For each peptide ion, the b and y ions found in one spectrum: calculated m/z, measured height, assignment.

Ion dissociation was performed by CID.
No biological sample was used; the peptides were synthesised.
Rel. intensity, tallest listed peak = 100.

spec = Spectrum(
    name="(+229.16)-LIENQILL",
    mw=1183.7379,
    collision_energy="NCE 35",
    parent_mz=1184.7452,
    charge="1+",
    msms=[(343.25,2.00,"b1"),(456.34,7.00,"b2"),(585.38,14.00,"b3"),(699.42,13.00,"b4"),(827.48,68.02,"b5"),(940.57,100.00,"b6"),(1053.65,89.99,"b7")]
)

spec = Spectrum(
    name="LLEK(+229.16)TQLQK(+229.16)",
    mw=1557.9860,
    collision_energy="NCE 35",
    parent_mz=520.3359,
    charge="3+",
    msms=[(227.18,8.00,"b2"),(309.21,12.00,"y3++"),(356.22,8.00,"b3"),(357.24,12.00,"b4++"),(373.24,4.00,"y4++"),(376.28,60.01,"y1"),(407.77,12.00,"b5++"),(423.77,8.00,"y5++"),(471.79,100.00,"b6++"),(504.33,96.00,"y2"),(528.34,16.00,"b7++"),(592.37,20.00,"b8++"),(602.39,24.00,"y6++"),(617.42,96.00,"y3"),(666.92,24.00,"y7++"),(713.48,12.00,"b4"),(745.48,8.00,"y4"),(814.52,8.00,"b5"),(846.52,4.00,"y5"),(942.58,8.00,"b6")]
)

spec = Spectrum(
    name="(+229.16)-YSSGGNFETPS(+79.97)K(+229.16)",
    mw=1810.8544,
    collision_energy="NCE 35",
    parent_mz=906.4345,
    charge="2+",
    msms=[(376.28,83.01,"y1"),(393.23,11.00,"b1"),(480.27,7.00,"b2"),(543.27,25.00,"y2"),(566.27,1.00,"y7++"),(567.30,10.00,"b3"),(594.78,2.00,"y8++"),(623.29,2.00,"y9++"),(624.32,5.00,"b4"),(640.33,22.00,"y3"),(681.34,6.00,"b5"),(710.32,1.00,"y11++"),(741.37,15.00,"y4"),(795.38,23.00,"b6"),(870.42,20.00,"y5"),(942.45,21.00,"b7"),(1017.49,6.00,"y6"),(1071.49,68.02,"b8"),(1131.53,4.00,"y7"),(1172.54,100.00,"b9"),(1188.55,2.00,"y8"),(1245.57,2.00,"y9"),(1269.59,4.00,"b10"),(1332.60,2.00,"y10"),(1419.64,7.00,"y11"),(1436.59,6.00,"b11")]
)

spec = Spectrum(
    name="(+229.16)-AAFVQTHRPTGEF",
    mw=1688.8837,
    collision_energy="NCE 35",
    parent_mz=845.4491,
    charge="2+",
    msms=[(301.21,20.00,"b1"),(372.24,15.00,"b2"),(492.78,9.00,"b7++"),(519.31,38.99,"b3"),(550.25,36.01,"y5"),(570.83,30.00,"b8++"),(618.38,32.01,"b4"),(619.35,12.00,"b9++"),(659.83,2.00,"y11++"),(669.88,6.00,"b10++"),(695.35,5.00,"y12++"),(698.39,28.00,"b11++"),(706.35,18.99,"y6"),(746.44,47.00,"b5"),(762.91,100.00,"b12++"),(847.49,5.00,"b6"),(944.46,33.01,"y8"),(984.55,14.00,"b7"),(1072.52,30.00,"y9"),(1140.65,24.00,"b8"),(1171.59,32.01,"y10"),(1318.65,28.00,"y11"),(1389.69,32.01,"y12")]
)

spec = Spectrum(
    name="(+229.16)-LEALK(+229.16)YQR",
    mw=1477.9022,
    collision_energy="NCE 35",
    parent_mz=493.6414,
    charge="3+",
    msms=[(175.12,12.00,"y1"),(303.18,2.00,"y2"),(343.25,6.00,"b1"),(412.25,5.00,"y4++"),(466.24,24.00,"y3"),(468.80,3.00,"y5++"),(472.30,18.99,"b2"),(504.31,29.00,"y6++"),(507.34,56.98,"b5++"),(543.33,14.00,"b3"),(568.83,15.00,"y7++"),(588.87,47.00,"b6++"),(652.90,100.00,"b7++"),(656.42,4.00,"b4")]
)

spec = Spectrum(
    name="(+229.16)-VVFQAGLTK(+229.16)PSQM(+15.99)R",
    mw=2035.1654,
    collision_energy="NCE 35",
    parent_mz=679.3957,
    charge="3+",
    msms=[(634.30,33.33,"y5"),(701.94,100.00,"b9++"),(703.43,33.33,"b4"),(854.47,33.33,"y13++")]
)